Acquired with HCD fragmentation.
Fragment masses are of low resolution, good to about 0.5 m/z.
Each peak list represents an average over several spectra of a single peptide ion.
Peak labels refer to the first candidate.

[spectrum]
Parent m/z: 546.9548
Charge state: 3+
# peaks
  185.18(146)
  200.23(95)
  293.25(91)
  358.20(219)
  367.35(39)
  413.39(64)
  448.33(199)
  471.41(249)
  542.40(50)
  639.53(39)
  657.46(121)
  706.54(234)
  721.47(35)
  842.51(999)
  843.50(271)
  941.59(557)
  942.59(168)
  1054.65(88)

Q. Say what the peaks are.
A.
200.23: a3
293.25: y5²⁺ or b6²⁺
448.33: y4
471.41: b5 or y8²⁺
639.53: y6-NH3
706.54: y12²⁺
842.51: y7
843.50: y7+i
941.59: y8
942.59: y8+i
1054.65: y9 or b10

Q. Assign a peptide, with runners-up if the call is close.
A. GAVWGNIVWAHSVSR, confident, 99%

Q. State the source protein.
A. Beta-fructofuranosidase, cell wall isozyme (P49174), residues 89 to 103.

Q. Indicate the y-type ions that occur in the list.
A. y4, y7, y8 and y12.

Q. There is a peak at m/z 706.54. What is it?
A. The ion y12²⁺ accounts for m/z 706.54: the last 12 residues (WGNIVWAHSVSR), charge 2+.

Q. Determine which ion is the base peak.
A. Identity of m/z 842.51: y7 - the last 7 residues (WAHSVSR), charge 1+.